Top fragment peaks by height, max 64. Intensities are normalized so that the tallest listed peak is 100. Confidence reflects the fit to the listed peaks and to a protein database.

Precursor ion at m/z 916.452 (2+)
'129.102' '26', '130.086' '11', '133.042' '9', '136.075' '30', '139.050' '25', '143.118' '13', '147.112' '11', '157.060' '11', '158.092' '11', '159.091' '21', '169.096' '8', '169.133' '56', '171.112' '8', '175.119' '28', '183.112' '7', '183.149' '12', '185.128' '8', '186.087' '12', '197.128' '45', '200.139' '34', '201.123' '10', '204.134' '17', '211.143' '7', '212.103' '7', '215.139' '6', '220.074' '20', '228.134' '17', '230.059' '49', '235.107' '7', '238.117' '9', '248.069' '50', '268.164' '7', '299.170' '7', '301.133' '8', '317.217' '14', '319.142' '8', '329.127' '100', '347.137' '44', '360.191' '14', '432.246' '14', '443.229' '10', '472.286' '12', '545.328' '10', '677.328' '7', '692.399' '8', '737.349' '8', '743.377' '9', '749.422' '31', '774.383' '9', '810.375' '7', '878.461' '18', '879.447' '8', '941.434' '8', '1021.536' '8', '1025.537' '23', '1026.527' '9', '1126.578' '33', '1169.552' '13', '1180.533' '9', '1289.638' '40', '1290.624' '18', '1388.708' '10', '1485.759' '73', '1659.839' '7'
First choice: C[+57.0215]SVPVYTFEGFLDLGK
Reliability: 99%
Modified residues: carbamidomethylation on C1; Chemical formula: C85H126N18O25S; Calculated mass: 1830.8862 Da; Explained intensity: 67%; Backbone bonds with an ion: 14 of 15; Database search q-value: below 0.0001; Measured neutral mass: 1830.889 Da; Order not fixed by the main ion series: C1-S2
Peak annotations:
'129.102' '26' = y1-H2O, '130.086' '11' = y1-NH3, '133.042' '9' = a1, '136.075' '30' = imm Y, '139.050' '25' = ?, '143.118' '13' = internal LG-CO, '147.112' '11' = y1, '157.060' '11' = ?, '158.092' '11' = ?, '159.091' '21' = ?, '169.096' '8' = ?, '169.133' '56' = internal VP-CO, '171.112' '8' = internal LG, '175.119' '28' = ?, '183.112' '7' = ?, '183.149' '12' = ?, '185.128' '8' = ?, '186.087' '12' = ?, '197.128' '45' = internal VP, '200.139' '34' = ?, '201.123' '10' = ?, '204.134' '17' = y2, '211.143' '7' = ?, '212.103' '7' = ?, '215.139' '6' = ?, '220.074' '20' = a2, '228.134' '17' = ?, '230.059' '49' = b2-H2O, '235.107' '7' = ?, '238.117' '9' = ?, '248.069' '50' = b2, '268.164' '7' = ?, '299.170' '7' = ?, '301.133' '8' = ?, '317.217' '14' = y3, '319.142' '8' = a3, '329.127' '100' = b3-H2O, '347.137' '44' = b3, '360.191' '14' = internal PVY, '432.246' '14' = y4, '443.229' '10' = ?, '472.286' '12' = ?, '545.328' '10' = y5, '677.328' '7' = ?, '692.399' '8' = y6, '737.349' '8' = internal PVYTFE, '743.377' '9' = y13++, '749.422' '31' = y7, '774.383' '9' = ?, '810.375' '7' = ?, '878.461' '18' = y8, '879.447' '8' = ?, '941.434' '8' = ?, '1021.536' '8' = ?, '1025.537' '23' = y9, '1026.527' '9' = ?, '1126.578' '33' = y10, '1169.552' '13' = ?, '1180.533' '9' = ?, '1289.638' '40' = y11, '1290.624' '18' = ?, '1388.708' '10' = y12, '1485.759' '73' = y13, '1659.839' '7' = ?

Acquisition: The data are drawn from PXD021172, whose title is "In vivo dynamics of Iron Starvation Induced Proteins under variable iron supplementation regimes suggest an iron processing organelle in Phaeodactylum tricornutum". Sample from Phaeodactylum tricornutum. Recorded for this sample: material: cells. Protein cleavage by trypsin. MS used: Q Exactive Plus.